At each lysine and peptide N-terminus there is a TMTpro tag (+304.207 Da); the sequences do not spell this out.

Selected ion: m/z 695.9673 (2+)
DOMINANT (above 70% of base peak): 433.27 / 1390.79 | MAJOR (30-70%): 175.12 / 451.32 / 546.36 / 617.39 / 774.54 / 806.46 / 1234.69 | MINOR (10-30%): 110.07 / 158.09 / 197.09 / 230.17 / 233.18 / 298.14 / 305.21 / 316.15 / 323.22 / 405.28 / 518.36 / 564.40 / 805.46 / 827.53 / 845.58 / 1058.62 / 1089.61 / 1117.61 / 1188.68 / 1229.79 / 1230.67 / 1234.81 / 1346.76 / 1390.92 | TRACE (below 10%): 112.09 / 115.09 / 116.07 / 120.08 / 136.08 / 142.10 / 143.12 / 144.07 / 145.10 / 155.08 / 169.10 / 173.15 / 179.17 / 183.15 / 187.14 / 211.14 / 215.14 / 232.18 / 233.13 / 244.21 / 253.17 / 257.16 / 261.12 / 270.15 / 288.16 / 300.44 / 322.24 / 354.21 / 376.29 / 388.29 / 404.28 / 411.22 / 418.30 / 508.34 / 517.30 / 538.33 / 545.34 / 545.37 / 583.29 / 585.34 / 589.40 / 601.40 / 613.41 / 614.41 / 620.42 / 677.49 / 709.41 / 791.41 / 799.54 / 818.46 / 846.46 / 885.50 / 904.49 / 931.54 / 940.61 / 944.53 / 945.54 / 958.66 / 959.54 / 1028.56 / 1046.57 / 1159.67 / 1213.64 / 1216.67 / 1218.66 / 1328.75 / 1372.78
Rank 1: QIAPLIK
Estimated probability: 0.99
PTMs: only the fixed ones
Theoretical neutral mass: 1389.9205 Da
Protein match: Xin actin-binding repeat-containing protein 2 (XIRP2, A4UGR9)
Protein positions: 2339-2345
Labelled peaks: [(305.21, "tag ion"), (405.28, "a1"), (433.27, "b1"), (451.32, "y1"), (518.36, "a2"), (546.36, "b2"), (564.40, "y2"), (589.40, "a3"), (617.39, "b3"), (677.49, "y3"), (774.54, "y4"), (799.54, "a5"), (827.53, "b5"), (845.58, "y5"), (940.61, "b6"), (958.66, "y6"), (1390.92, "p")]

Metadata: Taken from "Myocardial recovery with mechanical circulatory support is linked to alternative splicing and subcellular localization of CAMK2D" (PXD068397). Species sampled: Homo sapiens. Protease: trypsin. Measured on Q Exactive HF-X. These are deconvoluted peaks, so an ion of higher charge, the precursor included, can appear at its 1+ m/z.